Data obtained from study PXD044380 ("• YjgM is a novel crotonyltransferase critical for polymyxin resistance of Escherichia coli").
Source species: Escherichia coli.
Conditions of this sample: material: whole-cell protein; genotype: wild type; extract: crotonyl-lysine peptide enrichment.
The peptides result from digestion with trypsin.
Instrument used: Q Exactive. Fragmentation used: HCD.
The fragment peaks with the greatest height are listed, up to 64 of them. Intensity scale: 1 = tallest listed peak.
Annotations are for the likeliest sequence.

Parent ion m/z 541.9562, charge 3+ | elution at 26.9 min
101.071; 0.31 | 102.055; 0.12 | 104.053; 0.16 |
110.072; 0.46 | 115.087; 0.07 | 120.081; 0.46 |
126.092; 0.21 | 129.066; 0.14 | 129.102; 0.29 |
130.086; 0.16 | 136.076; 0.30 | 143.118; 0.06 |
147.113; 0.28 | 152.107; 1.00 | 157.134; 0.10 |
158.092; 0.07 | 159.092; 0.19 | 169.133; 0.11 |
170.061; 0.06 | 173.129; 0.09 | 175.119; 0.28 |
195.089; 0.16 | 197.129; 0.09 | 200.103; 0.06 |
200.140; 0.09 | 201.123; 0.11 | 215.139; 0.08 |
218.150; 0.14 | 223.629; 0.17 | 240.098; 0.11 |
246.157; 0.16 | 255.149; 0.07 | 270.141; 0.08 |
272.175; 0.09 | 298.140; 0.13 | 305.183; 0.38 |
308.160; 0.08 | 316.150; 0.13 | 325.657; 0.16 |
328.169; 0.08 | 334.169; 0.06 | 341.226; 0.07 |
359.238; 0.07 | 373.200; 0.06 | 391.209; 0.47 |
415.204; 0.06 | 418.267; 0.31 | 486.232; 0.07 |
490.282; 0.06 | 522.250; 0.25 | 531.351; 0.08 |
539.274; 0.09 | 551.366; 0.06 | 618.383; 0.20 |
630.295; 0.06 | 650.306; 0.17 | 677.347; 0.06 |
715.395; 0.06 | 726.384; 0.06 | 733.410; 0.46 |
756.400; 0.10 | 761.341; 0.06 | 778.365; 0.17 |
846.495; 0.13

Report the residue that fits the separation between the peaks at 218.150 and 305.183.
The gap is 87.033, which matches serine (S), residue mass 87.032.

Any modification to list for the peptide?
Yes. On the peptide: crotonylation on K3.

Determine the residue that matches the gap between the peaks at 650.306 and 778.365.
A difference of 128.059 is observed; it matches glutamine (Q), residue mass 128.059.

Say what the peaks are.
147.113 y1 +K, 218.150 y2 +A, 305.183 y3 +S, 418.267 y4 +I, 531.351 y5 +I, 618.383 y6 +S, 733.410 y7 +D, 846.495 y8 +L, 715.395 y12++, 195.089 b2 +GH, 391.209 b3 +K[Crotonyl], 522.250 b4 +M, 650.306 b5 +Q, 325.657 b5++, 778.365 b6 +Q, 129.102 y1-H2O, 130.086 y1-NH3, 200.140 y2-H2O, 201.123 y2-NH3, 373.200 b3-H2O, 761.341 b6-NH3, 298.140 internal LDS-H2O, 316.150 internal LDS, 328.169 internal K[Crotonyl]M, 101.071 imm. Q, 104.053 imm. M, 110.072 imm. H

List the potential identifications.
GHK[Crotonyl]MQQLDSIISAK, confident